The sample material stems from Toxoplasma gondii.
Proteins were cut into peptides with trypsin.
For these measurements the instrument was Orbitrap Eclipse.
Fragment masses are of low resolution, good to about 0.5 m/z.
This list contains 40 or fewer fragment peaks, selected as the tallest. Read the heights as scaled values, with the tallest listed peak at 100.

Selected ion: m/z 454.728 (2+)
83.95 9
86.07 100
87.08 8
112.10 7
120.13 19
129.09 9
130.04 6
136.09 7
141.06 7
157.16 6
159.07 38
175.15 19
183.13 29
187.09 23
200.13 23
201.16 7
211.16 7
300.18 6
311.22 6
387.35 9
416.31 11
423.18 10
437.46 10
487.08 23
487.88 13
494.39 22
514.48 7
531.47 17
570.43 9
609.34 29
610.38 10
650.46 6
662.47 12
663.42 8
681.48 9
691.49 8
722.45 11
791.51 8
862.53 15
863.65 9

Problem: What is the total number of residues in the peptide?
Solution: Residue count: 8.

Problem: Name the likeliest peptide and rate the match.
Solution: DALDAFTR (0.99)

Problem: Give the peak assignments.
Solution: {"L/I immonium": 86.07, "F immonium": 120.13, "y1-H2O": 157.16, "a2": 159.07, "y1": 175.15, "b2": 187.09, "b3": 300.18, "y3": 423.18, "y4": 494.39, "y5": 609.34, "y5 13C": 610.38, "y6": 722.45}

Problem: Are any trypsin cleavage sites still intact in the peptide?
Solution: None present.